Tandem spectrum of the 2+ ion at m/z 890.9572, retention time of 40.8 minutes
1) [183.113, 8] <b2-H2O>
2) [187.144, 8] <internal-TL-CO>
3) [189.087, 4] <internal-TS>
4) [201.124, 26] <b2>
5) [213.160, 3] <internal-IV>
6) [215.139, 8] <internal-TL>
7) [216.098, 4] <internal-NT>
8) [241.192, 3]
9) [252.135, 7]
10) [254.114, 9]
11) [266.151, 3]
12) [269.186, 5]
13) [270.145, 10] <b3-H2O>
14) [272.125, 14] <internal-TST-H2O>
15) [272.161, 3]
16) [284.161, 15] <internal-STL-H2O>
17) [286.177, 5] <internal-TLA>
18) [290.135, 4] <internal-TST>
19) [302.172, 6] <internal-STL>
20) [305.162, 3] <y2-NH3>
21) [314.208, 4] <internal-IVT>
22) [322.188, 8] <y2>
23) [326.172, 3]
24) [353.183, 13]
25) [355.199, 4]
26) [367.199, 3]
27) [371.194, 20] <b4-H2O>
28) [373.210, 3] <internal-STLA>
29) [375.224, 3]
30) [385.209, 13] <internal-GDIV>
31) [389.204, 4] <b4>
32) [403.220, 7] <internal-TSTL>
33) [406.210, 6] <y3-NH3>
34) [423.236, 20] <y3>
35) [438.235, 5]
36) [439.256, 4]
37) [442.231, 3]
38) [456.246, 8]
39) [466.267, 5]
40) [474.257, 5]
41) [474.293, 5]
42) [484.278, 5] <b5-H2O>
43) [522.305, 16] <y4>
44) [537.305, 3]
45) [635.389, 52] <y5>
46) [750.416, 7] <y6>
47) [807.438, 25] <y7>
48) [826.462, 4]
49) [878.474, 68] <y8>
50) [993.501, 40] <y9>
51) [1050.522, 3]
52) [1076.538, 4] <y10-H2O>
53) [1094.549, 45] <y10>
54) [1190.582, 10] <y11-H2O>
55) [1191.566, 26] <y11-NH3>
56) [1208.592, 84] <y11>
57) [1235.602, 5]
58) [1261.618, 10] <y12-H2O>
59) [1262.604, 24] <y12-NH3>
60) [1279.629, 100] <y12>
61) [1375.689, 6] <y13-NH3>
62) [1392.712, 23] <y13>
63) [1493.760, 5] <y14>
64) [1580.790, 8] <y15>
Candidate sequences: {"VTSTLANTDAGDIVTFR": 0.99}
Mods: none; Precursor error: -0.2 ppm; Share of listed intensity explained: 88%; Protein: Hydrogenase/sulfur reductase, gamma subunit (hydG-2, Q8KD07); Protein's organism: Chlorobaculum tepidum; Precursor neutral mass: 1779.900 Da; Residues the ladder does not order: V1-T2, F16-R17

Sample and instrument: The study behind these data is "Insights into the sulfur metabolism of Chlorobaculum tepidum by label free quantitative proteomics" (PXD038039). Organism: Chlorobaculum tepidum TLS. Protein cleavage by trypsin. Frag. method: HCD.